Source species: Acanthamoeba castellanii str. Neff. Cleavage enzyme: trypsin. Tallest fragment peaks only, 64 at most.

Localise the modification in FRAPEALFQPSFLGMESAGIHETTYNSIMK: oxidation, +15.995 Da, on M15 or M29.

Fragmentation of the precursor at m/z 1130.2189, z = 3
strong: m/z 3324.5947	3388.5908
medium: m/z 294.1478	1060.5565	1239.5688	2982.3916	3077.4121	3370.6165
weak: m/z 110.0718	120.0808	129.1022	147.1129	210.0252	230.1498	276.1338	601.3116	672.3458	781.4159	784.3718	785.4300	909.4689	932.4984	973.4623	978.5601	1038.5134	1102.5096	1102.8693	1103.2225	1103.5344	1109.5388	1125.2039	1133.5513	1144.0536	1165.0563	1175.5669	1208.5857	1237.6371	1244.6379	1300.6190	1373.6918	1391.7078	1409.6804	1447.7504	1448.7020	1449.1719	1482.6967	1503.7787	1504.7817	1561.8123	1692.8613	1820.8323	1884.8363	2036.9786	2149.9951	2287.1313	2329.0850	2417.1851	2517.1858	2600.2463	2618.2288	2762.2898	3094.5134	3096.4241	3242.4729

The assignment to M29 agrees with y2 at 294.1478, y10 at 1239.5688 and b27 at 2982.3916, while the assignment to M15 does not. The position is M29, as in FRAPEALFQPSFLGMESAGIHETTYNSIM(ox)K.

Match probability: 0.99
Ion assignments:
mz,ion
1060.56,b9
1239.57,y10
2982.39,b27
294.15,y2
1175.57,y10-CH4SO
785.43,b7
2287.13,b21
932.50,b8
2329.09,y21
1409.68,y12
1391.71,b12
1504.78,b13
973.46,y8
120.08,Imm-F
1482.70,b27-H2O(2+)
2517.19,b23
129.10,y1-H2O
2036.98,b19
2618.23,b24
1102.51,y9
147.11,y1
1692.86,b15
230.15,y2-CH4SO
1038.51,y9-CH4SO
1144.05,b21(2+)
1884.84,y17
784.37,y14(2+)
1208.59,b22(2+)
601.31,b5
1300.62,b24-H2O(2+)
672.35,b6
909.47,y8-CH4SO
1373.69,b12-H2O
781.42,b14(2+)
1165.06,y21(2+)
1561.81,b14
2600.25,b24-H2O
110.07,Imm-H
1244.64,b11